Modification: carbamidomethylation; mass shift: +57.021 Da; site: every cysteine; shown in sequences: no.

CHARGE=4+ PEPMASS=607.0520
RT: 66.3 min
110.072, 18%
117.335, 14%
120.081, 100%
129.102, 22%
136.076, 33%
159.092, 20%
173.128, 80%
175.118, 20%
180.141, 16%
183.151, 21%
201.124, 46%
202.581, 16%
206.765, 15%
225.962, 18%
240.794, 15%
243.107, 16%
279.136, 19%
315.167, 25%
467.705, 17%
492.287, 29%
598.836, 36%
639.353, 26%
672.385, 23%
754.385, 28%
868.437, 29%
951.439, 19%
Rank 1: SINPLGGFVHYGDVTNDFVM[Oxidation]VK
How sure: good
Modified residues: oxidation on M20 | Chemical formula: C110H165N27O33S | Calculated mass: 2424.1784 Da | Precursor error: +0.2 ppm | Intensity explained: 56% | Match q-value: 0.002 | Order not fixed by the main ion series: S1-I2, P4-G7, F8-N16, D17-F18, V19-K22
Marked peaks: 492.29 (y4) | 754.39 (y6) | 201.12 (b2) | 315.17 (b3) | 639.35 (b7) | 129.10 (y1-H2O) | 173.13 (a2) | 110.07 (H immonium) | 120.08 (F immonium) | 136.08 (Y immonium)

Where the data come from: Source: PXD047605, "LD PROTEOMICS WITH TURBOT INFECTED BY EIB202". The sample analysed here came from Scophthalmus maximus. The protein sample was treated with trypsin for digestion. The instrument in this experiment was Q Exactive HF; ions were fragmented by HCD.